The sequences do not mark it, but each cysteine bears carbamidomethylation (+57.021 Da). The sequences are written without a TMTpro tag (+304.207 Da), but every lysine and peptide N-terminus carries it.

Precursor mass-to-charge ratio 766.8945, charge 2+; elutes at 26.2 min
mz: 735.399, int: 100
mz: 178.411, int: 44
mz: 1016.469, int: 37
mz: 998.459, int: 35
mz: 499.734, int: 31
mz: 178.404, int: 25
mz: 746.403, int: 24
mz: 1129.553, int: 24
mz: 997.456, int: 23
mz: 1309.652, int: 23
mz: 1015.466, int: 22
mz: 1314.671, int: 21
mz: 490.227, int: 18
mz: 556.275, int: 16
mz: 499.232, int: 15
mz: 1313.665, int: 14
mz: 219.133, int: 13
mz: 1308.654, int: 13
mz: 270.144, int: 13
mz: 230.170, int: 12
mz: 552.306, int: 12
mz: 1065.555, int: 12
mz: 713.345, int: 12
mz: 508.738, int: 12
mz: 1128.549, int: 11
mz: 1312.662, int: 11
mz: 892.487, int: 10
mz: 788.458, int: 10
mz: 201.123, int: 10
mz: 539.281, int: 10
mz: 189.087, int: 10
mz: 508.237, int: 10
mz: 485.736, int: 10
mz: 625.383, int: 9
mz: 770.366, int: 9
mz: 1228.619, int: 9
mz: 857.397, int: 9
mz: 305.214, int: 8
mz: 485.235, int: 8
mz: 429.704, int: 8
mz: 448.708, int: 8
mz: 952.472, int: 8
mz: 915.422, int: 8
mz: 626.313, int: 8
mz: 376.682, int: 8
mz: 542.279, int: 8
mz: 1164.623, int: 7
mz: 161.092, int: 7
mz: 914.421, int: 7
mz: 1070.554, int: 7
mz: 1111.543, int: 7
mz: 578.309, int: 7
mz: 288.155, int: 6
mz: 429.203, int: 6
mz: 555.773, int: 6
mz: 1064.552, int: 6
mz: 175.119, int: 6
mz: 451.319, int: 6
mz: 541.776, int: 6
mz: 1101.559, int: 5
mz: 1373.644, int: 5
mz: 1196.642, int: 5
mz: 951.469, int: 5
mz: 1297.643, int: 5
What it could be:
* SM[+15.9949]SSGSGTLVSTV (prob. 0.99)
Modified residues: oxidation on M2
Precursor error: +1.3 ppm
Explained intensity: 19%
Labelled peaks:
219.133: y(2)
539.281: b(2)
626.313: b(3)
713.345: b(4)
770.366: b(5)
857.397: b(6)
914.421: b(7)
1015.466: b(8)
1128.549: b(9)
201.123: y(2)-18
288.155: y(3)-18
951.469: b(8)-64
997.456: b(8)-18
1064.552: b(9)-64
305.214: intact tag
915.422: b(7) M+1

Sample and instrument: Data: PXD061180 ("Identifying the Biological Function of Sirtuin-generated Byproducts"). The origin of the sample is Homo sapiens. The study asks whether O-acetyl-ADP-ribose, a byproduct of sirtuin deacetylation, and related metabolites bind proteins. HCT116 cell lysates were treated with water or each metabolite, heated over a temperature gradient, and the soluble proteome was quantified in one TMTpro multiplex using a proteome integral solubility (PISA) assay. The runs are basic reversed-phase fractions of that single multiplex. The sample: strain: HCT116; material: cell lysate; extract: soluble fraction after 48-58 °C heat gradient; multiplexed treatments: water control, O-acetyl-ADP-ribose, ADP-ribose, nicotinamide, NAD, AMP (1 mM each). Proteolysis: trypsin. Instrument: Orbitrap Fusion Lumos (fragmentation by HCD).